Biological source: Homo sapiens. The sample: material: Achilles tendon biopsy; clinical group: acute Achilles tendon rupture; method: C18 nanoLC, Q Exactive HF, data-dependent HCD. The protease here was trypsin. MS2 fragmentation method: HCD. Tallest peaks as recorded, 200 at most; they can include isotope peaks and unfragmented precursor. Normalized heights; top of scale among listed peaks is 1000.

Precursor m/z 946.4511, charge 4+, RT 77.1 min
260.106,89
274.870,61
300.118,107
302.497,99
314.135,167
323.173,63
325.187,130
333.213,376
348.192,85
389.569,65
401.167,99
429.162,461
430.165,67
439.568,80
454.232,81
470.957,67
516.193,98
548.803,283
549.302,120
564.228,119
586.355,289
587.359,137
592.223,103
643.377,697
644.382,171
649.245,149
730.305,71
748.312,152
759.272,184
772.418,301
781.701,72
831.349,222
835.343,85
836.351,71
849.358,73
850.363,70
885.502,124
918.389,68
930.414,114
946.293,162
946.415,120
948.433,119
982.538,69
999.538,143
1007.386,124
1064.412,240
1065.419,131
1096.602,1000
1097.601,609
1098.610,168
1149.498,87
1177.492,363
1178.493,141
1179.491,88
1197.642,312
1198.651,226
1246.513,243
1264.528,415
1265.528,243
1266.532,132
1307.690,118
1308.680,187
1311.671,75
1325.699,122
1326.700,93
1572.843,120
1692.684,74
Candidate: GSETSHC(cam)FTGLSPDTDYGVTVFVQTPNLEGPGVSVK
ID confidence: 0.90
Lower-ranked matches: none
Modifications: carbamidomethylation on C7
Molecular formula: C165H252N42O58S
Calculated monoisotopic mass: 3781.7781 Da
Precursor error: -0.8 ppm
Matched intensity: 80%
Bond coverage: 15 of 35
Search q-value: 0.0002
Observed mass: 3781.775 Da
Peaks accounted for: [(300.118, "internal SPD"), (314.135, "internal PDT"), (325.187, "internal PNL"), (333.213, "y3"), (348.192, "internal TVF"), (401.167, "internal SPDT"), (429.162, "internal PDTD"), (430.165, "internal PDTD 13C"), (454.232, "internal PNLE"), (548.803, "y11 2+"), (549.302, "y11 2+ 13C"), (586.355, "y6"), (587.359, "y6 13C"), (592.223, "internal PDTDY"), (643.377, "y7"), (644.382, "y7 13C"), (649.245, "internal PDTDYG"), (759.272, "b7"), (772.418, "y8"), (885.502, "y9"), (999.538, "y10"), (1007.386, "b9"), (1064.412, "b10"), (1065.419, "b10 13C"), (1096.602, "y11"), (1097.601, "y11 13C"), (1098.610, "y11 13C2"), (1149.498, "a11"), (1177.492, "b11"), (1178.493, "b11 13C"), (1179.491, "b11 13C2"), (1197.642, "y12"), (1198.651, "y12 13C"), (1246.513, "b12-H2O"), (1264.528, "b12"), (1265.528, "b12 13C"), (1266.532, "b12 13C2"), (1307.690, "y13-H2O"), (1308.680, "y13-NH3"), (1325.699, "y13"), (1326.700, "y13 13C"), (1692.684, "b16")]